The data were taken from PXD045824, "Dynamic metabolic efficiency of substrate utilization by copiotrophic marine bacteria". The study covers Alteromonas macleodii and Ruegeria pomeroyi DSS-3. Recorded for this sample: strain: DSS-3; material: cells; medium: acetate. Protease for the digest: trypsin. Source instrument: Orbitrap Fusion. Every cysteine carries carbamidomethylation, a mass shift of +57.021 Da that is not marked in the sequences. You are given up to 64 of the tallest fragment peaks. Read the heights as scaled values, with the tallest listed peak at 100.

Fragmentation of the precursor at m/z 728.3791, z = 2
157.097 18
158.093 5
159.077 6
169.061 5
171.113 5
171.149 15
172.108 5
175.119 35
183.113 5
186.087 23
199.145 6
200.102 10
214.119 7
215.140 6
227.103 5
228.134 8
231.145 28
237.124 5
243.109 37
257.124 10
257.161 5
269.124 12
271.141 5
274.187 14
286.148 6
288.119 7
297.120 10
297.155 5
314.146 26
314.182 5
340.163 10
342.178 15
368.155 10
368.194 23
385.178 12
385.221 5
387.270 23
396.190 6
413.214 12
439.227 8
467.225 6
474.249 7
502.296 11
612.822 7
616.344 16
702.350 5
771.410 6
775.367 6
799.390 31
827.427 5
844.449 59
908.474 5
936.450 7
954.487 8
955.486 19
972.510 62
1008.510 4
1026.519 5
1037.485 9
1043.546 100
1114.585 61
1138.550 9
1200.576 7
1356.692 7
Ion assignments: 175.119 -> y1, 274.187 -> y2, 387.270 -> y3, 502.296 -> y4, 616.344 -> y5, 844.449 -> y7, 972.510 -> y8, 1043.546 -> y9, 1114.585 -> y10, 1356.692 -> y13, 157.097 -> b2, 214.119 -> b3, 342.178 -> b4, 413.214 -> b5, 158.093 -> y1-NH3, 257.161 -> y2-NH3, 827.427 -> y7-NH3, 955.486 -> y8-NH3, 1026.519 -> y9-NH3, 612.822 -> y11-H2O 2+, 396.190 -> b5-NH3, 467.225 -> b6-NH3, 936.450 -> b10-H2O, 314.182 -> a4, 385.221 -> a5, 172.108 -> int(QA-CO), 186.087 -> int(GQ), 200.102 -> int(QA), 228.134 -> int(LN), 243.109 -> int(GGQ), 257.124 -> int(GQA), 271.141 -> int(QAA), 314.146 -> int(GGQA)
Suggested sequence: VGGQAAQDLNDIVR
Certainty: near certain, 99%
Alternatives: none found
Modifications: none
Molecular formula: C60H102N20O22
Theoretical neutral mass: 1454.7478 Da
Intensity explained: 69%
Cleavages seen: 12 of 13
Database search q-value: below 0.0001
Protein: Component of SufBCD complex (SPO2075, Q5LRQ0)
Neutral mass: 1454.744 Da
Stretches of unproven order: D8-L9